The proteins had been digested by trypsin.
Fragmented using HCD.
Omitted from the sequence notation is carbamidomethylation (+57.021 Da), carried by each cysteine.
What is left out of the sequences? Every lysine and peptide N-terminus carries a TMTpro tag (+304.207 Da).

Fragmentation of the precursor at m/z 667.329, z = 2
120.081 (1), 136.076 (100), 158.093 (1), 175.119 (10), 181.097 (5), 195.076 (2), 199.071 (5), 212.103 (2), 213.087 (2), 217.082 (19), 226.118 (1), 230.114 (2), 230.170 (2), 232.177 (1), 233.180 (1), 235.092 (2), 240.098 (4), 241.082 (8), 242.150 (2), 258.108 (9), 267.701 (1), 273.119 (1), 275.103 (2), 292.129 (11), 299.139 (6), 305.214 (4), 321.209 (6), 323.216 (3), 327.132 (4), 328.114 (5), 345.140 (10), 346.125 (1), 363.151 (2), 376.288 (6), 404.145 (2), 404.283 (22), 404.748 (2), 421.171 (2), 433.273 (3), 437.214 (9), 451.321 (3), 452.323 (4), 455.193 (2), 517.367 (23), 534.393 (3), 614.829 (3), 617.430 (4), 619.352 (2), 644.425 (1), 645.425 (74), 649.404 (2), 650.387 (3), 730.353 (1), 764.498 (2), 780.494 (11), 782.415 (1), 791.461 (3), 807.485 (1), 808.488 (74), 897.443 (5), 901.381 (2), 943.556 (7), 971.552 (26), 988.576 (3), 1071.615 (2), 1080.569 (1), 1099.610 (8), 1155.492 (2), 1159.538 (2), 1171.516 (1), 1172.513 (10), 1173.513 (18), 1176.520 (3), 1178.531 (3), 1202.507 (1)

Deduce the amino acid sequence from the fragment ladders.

The precursor at m/z 667.329 with charge 2+ has a neutral mass of 1332.643 Da.

y ladder, read from the C-terminal end, beginning with water plus a proton (19.018):
y1 175.119: +156.101 = R
y3 437.214: +262.095 = a gap consistent with D + F, or M + M
y ion 901.381: +464.167 = residues left unassigned
What is left from the last y ion to MH+: 432.27 = Q with the terminal +304.21

b series, read from the N-terminus, starting from a proton (1.007):
b1 433.273: +432.266 = Q with the terminal +304.21
b2 619.352: +186.079 = W
b3 782.415: +163.063 = Y
b4 897.443: +115.028 = D
b6 1159.538: +262.095 = a gap consistent with D + F, or M + M
Subtracting water and the last b ion from MH+: 156.10 = R

That gives QWYD[gap 262.095]R; these steps do not settle the rest.

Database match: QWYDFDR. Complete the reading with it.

262.095 = FD (calculated 262.095)
Peptide mass: 1332.642 Da (calculated).

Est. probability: 95%
Assignments: 175.12 y1 | 437.21 y3 | 901.38 y6 | 433.27 b1 | 619.35 b2 | 782.42 b3 | 897.44 b4 | 1159.54 b6 | 158.09 y1-NH3 | 273.12 y2-NH3 | 120.08 immonium F | 136.08 immonium Y | 305.21 cleaved tag